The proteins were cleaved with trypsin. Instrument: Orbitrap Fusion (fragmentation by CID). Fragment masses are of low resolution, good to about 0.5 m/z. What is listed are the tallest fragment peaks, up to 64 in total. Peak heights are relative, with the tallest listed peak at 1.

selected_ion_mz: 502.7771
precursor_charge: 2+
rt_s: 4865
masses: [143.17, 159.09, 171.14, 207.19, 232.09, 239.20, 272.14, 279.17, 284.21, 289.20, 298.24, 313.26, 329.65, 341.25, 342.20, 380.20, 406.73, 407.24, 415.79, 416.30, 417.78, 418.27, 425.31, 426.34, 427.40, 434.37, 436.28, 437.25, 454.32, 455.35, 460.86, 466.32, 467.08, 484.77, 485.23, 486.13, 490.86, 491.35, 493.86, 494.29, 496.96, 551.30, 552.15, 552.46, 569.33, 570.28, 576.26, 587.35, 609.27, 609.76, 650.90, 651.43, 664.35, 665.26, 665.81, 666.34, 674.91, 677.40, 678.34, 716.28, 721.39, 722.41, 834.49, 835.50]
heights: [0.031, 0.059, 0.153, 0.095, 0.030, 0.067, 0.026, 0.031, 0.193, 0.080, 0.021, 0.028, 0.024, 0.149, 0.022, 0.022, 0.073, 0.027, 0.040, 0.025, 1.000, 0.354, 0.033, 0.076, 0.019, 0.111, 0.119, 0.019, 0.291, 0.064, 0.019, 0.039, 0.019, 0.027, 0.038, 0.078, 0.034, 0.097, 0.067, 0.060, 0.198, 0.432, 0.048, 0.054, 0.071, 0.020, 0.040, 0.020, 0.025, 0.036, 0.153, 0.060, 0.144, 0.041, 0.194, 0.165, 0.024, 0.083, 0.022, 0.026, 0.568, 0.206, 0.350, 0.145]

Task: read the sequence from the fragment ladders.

The precursor ion at m/z 502.7771 carries charge 2+, so its neutral mass is 1003.540 Da.

Reading from the C-terminal end, the y series starts at water plus a proton (19.018):
y2 232.09: +213.07 = a mass that would fit G + R, or N + V
y3 289.20: +57.11 = G
y4 436.28: +147.08 = F
y5 551.30: +115.02 = D
y6 664.35: +113.05 = L/I
y7 721.39: +57.04 = G
y8 834.49: +113.10 = L/I
From the last y ion to the intact peptide (MH+): 170.06 = a mass that would fit A + V, or G + L/I

b ladder from the N-terminus, baseline proton = 1.007:
b2 171.14: +170.13 = a mass that would fit A + V, or G + L/I
b3 284.21: +113.07 = L/I
b4 341.25: +57.04 = G
b5 454.32: +113.07 = L/I
b6 569.33: +115.01 = D

Combined: <gap 170.13>LGLDFG<gap 213.07>. These steps give only the mass of each gap. Mass does not tell L from I, so L stands for either.

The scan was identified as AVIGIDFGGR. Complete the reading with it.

170.13 = AV (calculated 170.106)
213.07 = GR (calculated 213.123)
Calculated mass 1003.545 Da; observed 1003.540 Da.

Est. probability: 99%
Annotation: 143.17: a2, 171.14: b2, 232.09: y2, 272.14: y3-17, 284.21: b3, 289.20: y3, 313.26: a4, 341.25: b4, 417.78: y8^2, 426.34: a5, 436.28: y4, 437.25: y4 M+1, 454.32: b5, 455.35: b5 M+1, 493.86: prec-18^2, 551.30: y5, 552.15: y5 M+1, 569.33: b6, 570.28: b6 M+1, 664.35: y6, 665.26: y6 M+1, 721.39: y7, 722.41: y7 M+1, 834.49: y8, 835.50: y8 M+1